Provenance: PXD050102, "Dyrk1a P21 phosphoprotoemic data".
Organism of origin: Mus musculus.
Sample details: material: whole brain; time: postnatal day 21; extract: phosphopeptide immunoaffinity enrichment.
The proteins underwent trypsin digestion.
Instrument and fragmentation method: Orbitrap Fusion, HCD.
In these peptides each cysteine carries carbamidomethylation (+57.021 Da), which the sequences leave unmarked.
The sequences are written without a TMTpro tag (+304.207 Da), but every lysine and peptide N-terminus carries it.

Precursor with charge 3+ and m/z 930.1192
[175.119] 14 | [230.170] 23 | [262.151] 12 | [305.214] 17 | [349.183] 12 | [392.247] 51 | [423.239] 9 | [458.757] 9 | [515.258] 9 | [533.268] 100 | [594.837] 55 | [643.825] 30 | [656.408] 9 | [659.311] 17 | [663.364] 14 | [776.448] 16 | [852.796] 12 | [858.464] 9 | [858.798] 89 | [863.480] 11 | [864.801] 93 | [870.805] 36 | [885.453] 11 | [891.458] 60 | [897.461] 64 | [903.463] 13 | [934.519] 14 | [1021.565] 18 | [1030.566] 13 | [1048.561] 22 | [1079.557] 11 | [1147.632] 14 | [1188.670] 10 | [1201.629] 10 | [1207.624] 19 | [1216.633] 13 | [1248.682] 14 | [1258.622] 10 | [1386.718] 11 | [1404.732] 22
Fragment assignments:
m/z 175.119: y1
m/z 262.151: y2
m/z 305.214: intact tag
m/z 349.183: y3
m/z 392.247: b1
m/z 515.258: y5-H2O
m/z 533.268: y5
m/z 594.837: y9-H3PO4^2+
m/z 643.825: y9^2+
m/z 659.311: y7-H3PO4
m/z 663.364: b4
m/z 776.448: b5
m/z 863.480: b6
m/z 897.461: precursor-H3PO4^3+
m/z 934.519: b7
m/z 1048.561: b8
m/z 1079.557: b16-H3PO4^2+
m/z 1147.632: b9
m/z 1188.670: y9-H3PO4
m/z 1248.682: b10
m/z 1258.622: b20-H3PO4^2+
m/z 1404.732: b12-H3PO4
Peptide call: SPSSLSANVTSS[Phospho]PKGS[Phospho]PSSSR
Confidence: 90%
Next best: SPSSLSANVTS[Phospho]SPKGS[Phospho]PSSSR, probability 5%
Modified residues: phosphorylation on S12 and phosphorylation on S16 | Calculated mass: 2787.3338 Da | Mass error: +0.7 ppm | Share of listed intensity explained: 54% | Backbone bonds with an ion: 13 of 20 | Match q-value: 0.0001 | Source protein: Ubiquitin carboxyl-terminal hydrolase 32 (Usp32, F8VPZ3) | Taxon: Mus musculus